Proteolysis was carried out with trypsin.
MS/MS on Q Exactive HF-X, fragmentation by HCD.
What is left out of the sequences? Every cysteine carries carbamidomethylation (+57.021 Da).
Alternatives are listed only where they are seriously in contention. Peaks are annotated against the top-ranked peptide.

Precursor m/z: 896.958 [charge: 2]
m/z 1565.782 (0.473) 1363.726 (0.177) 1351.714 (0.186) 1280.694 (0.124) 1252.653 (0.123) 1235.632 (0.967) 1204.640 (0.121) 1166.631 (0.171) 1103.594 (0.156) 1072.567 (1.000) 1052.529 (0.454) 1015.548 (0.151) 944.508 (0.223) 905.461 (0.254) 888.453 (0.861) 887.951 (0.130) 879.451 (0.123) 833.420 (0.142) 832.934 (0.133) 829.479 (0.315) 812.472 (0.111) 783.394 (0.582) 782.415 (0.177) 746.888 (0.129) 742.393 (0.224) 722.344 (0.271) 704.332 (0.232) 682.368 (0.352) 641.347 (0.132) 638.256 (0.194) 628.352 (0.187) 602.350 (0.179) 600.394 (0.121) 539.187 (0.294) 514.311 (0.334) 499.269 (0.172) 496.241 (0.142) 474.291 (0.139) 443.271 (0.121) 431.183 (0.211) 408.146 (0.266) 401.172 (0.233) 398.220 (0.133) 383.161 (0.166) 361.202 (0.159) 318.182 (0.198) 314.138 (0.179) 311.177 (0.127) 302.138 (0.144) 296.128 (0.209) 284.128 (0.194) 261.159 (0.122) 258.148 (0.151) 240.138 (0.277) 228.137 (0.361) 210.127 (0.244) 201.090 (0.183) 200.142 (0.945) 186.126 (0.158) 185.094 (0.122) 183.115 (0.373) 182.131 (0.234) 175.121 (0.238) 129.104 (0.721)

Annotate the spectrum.
129.104: y1-H2O, 200.142: a2, 210.127: b2-H2O, 228.137: b2, 261.159: y2, 296.128: internal PSE-H2O, 314.138: internal PSE, 398.220: y3, 401.172: internal PSES, 499.269: y4, 641.347: y6, 742.393: y7, 783.394: y14²⁺, 832.934: y15²⁺, 887.951: p-H2O²⁺, 888.453: b8, 905.461: y8, 1052.529: y9, 1235.632: y11-NH3, 1252.653: y11, 1565.782: y14

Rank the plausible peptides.
QVPSESIFYTAATHNK, firm, 99%

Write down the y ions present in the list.
y2, y3, y4, y6, y7, y8, y9, y11, y14 and y15.

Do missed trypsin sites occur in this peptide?
None present.

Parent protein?
Insulinase family protein (CKN69_12495, A0A5F0MDD5, Carnobacterium divergens), residues 224 to 239.